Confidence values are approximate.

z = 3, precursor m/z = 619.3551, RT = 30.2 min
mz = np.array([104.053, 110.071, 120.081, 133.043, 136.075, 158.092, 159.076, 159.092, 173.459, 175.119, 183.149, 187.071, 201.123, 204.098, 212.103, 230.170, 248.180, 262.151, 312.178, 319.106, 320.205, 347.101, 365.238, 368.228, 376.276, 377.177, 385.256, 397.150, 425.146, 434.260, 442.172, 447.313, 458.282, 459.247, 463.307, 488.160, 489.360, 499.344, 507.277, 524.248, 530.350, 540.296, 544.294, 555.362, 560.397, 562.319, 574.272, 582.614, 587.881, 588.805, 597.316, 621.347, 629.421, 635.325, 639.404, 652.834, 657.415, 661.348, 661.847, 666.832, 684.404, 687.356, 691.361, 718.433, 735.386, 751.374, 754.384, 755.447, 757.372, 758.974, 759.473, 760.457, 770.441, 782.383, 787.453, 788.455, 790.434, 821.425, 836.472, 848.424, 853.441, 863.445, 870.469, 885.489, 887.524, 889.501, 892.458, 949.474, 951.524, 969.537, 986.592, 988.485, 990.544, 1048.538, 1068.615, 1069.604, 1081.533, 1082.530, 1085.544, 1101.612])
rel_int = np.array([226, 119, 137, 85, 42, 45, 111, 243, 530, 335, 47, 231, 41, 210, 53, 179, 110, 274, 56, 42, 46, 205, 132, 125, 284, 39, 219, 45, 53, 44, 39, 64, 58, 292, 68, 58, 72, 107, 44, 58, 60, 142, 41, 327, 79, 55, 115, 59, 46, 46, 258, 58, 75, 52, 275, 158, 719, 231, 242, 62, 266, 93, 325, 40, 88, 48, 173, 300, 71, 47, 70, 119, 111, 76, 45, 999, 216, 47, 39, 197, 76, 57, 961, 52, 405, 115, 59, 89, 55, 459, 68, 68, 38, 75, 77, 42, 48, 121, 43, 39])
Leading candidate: (tmt)-GVIGTMVVN(deam)AEGIPIR (99%)
PTMs: a TMT 6/10/11-plex tag on the N-terminus and deamidation on N9 | Chemical formula: C79[13C]4H143N20[15N]O24S | Calculated monoisotopic mass: 1855.0440 Da | Error: -0.3 ppm | Intensity explained: 47% | Cleavages seen: 10 of 15 | Protein: Dynein light chain roadblock-type 2 (DYNLRB2, Q8TF09) | Order not shown by the fragments: G1-I3, G4-T5, G12-I13, P14-I15
Labelled peaks:
104.05  imm(M)
158.09  y1-NH3
159.08  GT internal
175.12  y1
187.07  N(deam)A internal
230.17  cleaved tag
368.23  y3-NH3
385.26  y3
499.34  b3
555.36  y5
629.42  a5
639.40  b5-H2O
657.42  b5
684.40  y6
755.45  y7
760.46  a6
770.44  b6-H2O
788.46  b6
853.44  y8-NH3
870.47  y8
887.52  b7
951.52  y9-H2O
969.54  y9
986.59  b8
1068.62  y10
1101.61  b9

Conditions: The sample under study is from Homo sapiens. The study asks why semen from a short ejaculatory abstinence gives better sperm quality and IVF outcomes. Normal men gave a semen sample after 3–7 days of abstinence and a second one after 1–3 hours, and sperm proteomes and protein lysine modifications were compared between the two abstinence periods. Experimental condition: material: sperm from semen; clinical group: normal. Enzymatic digestion was performed using trypsin. Measured on Orbitrap Fusion (HCD).